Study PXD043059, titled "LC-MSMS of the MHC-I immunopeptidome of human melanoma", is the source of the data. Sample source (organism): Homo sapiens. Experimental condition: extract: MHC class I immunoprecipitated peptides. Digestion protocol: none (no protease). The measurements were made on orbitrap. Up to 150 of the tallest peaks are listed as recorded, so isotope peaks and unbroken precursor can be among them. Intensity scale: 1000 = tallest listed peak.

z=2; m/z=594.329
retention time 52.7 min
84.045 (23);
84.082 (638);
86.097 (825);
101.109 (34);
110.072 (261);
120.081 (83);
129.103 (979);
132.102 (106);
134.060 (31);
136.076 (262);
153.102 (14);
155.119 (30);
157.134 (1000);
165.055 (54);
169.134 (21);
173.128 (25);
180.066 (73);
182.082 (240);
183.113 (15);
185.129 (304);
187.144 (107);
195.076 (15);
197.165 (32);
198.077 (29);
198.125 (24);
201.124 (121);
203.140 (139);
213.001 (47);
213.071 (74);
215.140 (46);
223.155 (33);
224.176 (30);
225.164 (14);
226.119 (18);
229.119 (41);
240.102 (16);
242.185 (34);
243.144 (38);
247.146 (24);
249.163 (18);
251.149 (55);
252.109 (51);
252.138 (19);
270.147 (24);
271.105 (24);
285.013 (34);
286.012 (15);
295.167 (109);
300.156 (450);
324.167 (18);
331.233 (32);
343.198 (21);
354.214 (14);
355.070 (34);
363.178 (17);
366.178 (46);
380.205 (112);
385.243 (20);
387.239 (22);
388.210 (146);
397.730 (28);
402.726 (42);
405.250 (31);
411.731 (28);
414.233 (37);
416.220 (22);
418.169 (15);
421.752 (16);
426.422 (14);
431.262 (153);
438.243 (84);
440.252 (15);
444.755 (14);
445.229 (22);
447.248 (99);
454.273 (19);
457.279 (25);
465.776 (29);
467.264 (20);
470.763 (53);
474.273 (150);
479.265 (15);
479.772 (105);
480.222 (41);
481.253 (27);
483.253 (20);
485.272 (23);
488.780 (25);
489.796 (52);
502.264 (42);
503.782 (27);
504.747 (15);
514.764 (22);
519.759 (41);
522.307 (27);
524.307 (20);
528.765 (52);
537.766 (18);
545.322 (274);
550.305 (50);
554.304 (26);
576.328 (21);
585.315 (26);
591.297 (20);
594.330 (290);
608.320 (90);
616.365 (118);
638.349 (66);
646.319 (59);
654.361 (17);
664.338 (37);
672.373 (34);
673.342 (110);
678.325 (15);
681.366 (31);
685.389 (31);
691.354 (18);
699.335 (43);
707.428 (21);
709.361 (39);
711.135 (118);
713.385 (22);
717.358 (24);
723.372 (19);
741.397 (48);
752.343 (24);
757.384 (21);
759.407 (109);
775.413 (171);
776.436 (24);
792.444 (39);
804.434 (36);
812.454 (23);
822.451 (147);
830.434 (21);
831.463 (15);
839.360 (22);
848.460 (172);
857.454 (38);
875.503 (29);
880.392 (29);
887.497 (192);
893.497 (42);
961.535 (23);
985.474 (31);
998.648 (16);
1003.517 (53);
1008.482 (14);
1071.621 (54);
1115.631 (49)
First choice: AIDIHNKTLY (prob. 0.99)
Formula: C54H86N14O16 | Calculated monoisotopic mass: 1186.6346 Da | Bonds covered: 8 of 9 | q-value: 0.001 | Measured neutral mass: 1186.643 Da | Order taken from the database: A1-I2
Explained peaks:
Imm-K-17	84.082
Imm-L/I	86.097
Imm-K	101.109
Imm-H	110.072
Imm-Y	136.076
a2	157.134
y1	182.082
b2	185.129
internal-TL-28	187.144
internal-ID-28	201.124
internal-TL	215.140
internal-ID	229.119
internal-NK	243.144
internal-HN	252.109
y2	295.167
b3	300.156
b6-17^2	324.167
internal-DIH	366.178
internal-HNK	380.205
y6^2	388.210
b8-18^2	438.243
y7^2	444.755
b8^2	447.248
internal-NKTL	457.279
internal-IDIH	479.265
internal-DIHN	480.222
internal-HNKT	481.253
y8^2	502.264
b9^2	503.782
a5	522.307
y4	524.307
b5	550.305
precursor-18^2	585.315
precursor^2	594.330
y5	638.349
b6-18	646.319
b6	664.338
y6	775.413
b7	792.444
b8	893.497
y8	1003.517